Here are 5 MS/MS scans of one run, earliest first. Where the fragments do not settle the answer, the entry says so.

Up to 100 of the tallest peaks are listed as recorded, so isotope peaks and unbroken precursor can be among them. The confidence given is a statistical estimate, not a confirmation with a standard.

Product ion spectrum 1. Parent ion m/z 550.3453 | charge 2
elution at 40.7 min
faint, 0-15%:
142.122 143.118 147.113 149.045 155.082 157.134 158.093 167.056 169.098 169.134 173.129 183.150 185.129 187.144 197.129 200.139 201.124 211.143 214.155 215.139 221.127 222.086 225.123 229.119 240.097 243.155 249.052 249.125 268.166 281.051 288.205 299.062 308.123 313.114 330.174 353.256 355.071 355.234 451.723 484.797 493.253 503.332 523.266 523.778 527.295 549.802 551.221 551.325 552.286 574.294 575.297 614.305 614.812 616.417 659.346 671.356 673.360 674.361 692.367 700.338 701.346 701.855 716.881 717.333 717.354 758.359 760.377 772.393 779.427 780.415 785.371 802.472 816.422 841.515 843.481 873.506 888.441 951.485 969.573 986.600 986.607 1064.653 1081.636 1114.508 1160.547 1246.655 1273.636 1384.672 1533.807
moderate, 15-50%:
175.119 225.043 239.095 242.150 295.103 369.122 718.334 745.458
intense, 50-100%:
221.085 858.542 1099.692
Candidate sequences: {"LQLELSK(me)VR": "70%"}
Peak identities: 158.09: y1-NH3; 175.12: y1; 214.16: a2; 225.12: b2-NH3; 242.15: b2; 243.16: b2 isotope; 355.23: b3; 484.80: y8-H2O²⁺; 503.33: y4; 616.42: y5; 745.46: y6; 841.52: y7-NH3; 858.54: y7; 969.57: y8-NH3; 986.60: y8; 1099.69: parent

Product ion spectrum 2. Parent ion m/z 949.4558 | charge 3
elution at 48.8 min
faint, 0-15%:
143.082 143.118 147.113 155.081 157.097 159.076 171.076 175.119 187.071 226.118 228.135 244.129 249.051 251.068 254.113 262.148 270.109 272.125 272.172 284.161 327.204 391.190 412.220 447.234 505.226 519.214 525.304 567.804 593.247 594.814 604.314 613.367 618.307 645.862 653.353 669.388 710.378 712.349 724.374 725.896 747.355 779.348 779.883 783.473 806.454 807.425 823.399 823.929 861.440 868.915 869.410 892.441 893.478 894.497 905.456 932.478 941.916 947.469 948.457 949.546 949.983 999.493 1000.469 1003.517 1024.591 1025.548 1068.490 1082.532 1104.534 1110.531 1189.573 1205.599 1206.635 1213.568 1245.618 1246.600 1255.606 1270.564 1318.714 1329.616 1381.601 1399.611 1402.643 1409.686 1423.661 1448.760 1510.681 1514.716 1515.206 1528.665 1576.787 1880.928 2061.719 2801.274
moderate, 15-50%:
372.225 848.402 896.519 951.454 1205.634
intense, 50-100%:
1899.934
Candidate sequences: {"GAIDAK(me)VHSPSGALEEC(cam)YVTEIDQDK": "85%"}
Peak identities: 147.11: y1; 244.13: y2-H2O; 254.11: int(SPS-H2O); 272.13: int(SPS); 505.23: y4; 567.80: b12²⁺; 594.81: b13-NH3²⁺; 618.31: y5; 669.39: b7; 724.37: b15²⁺; 747.36: y6; 779.88: b16-H2O²⁺; 806.45: b8; 848.40: y7; 868.92: b17²⁺; 869.41: b17²⁺ isotope; 893.48: b9; 947.47: y8; 1110.53: y9; 1205.63: b13; 1206.64: b13 isotope; 1245.62: y22²⁺; 1270.56: y10; 1318.71: b14; 1381.60: y11-H2O; 1399.61: y11; 1528.67: y12; 1576.79: b16

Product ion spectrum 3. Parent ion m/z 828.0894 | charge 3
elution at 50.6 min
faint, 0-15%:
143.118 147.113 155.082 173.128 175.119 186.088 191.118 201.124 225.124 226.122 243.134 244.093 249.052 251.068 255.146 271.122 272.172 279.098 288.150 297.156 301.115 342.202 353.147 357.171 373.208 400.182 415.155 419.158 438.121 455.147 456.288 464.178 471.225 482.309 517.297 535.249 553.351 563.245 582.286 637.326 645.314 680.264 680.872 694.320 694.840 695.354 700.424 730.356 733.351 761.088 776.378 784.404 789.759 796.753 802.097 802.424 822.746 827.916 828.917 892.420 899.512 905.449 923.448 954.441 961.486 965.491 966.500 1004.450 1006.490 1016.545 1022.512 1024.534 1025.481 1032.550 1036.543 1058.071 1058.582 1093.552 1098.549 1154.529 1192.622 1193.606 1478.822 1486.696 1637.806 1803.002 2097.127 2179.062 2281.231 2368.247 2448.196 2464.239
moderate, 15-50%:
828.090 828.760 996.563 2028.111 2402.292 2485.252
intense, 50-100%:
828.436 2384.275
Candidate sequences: {"MRS(ph)PQPARPGSAAVPGAAFAPIPR": "90%"}
Peak identities: 175.12: y1; 255.15: y2-NH3; 271.12: b2-NH3; 272.17: y2; 288.15: b2; 297.16: int(QPA); 357.17: b3-H3PO4; 438.12: b3-NH3; 455.15: b3; 482.31: y4; 553.35: y5; 582.29: b5-H3PO4; 680.26: b5; 694.32: b13²⁺; 828.09: parent³⁺; 899.51: y9; 996.56: y10; 1004.45: b8; 1478.82: y16; 1486.70: b14; 1803.00: y19; 2028.11: y21; 2097.13: y22-H3PO4

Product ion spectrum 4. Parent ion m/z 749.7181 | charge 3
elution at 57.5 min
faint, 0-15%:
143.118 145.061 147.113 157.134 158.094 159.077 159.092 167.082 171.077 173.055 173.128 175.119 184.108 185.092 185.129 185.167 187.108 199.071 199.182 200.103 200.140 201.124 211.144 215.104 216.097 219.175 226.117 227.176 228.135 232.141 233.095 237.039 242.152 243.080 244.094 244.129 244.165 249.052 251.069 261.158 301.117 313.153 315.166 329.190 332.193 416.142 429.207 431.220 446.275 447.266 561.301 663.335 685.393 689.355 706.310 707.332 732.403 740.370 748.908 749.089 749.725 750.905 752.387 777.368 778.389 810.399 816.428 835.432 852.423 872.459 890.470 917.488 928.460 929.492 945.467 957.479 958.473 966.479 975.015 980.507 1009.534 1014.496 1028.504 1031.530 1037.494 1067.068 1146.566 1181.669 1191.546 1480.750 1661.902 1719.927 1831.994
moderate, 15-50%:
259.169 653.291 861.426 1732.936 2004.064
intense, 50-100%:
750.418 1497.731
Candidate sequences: {"DGAGDVAFVK(me)HSTIFENLANK": "80%"}
Peak identities: 145.06: a2; 147.11: y1; 173.06: b2; 216.10: a3; 244.09: b3; 244.13: y2-NH3; 261.16: y2; 301.12: b4; 315.17: y3-NH3; 332.19: y3; 416.14: b5; 835.43: y7; 957.48: b10-NH3; 958.47: b18²⁺; 1661.90: y14; 1732.94: y15; 1831.99: y16; 2004.06: y18

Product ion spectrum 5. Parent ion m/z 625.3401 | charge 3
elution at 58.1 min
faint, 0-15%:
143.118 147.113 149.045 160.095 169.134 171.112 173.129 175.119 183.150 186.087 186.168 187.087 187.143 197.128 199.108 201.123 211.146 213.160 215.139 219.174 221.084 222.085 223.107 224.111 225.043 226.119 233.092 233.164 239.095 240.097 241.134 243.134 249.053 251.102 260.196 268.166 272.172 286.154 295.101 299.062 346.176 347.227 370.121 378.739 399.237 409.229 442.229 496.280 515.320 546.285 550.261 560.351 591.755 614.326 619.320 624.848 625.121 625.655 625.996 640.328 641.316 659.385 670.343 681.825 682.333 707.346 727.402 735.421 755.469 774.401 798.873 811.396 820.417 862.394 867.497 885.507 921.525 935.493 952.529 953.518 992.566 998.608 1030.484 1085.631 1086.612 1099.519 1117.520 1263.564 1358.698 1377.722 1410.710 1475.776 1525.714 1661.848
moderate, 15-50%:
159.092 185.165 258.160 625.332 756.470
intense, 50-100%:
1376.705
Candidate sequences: no peptide assigned

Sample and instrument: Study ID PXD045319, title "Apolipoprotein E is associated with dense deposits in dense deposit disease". The sample was obtained from Homo sapiens. FFPE kidney sections; glomeruli laser-microdissected, heat-extracted in Tris/zwittergent, reduced (TCEP), alkylated, trypsin/LysC digested; nanoLC C18 80-min gradient, DDA on Orbitrap Exploris 480 or Q Exactive HF. Experimental condition: material: laser-microdissected glomeruli (FFPE kidney biopsy); clinical group: C3 glomerulonephritis. Digestion was done with trypsin.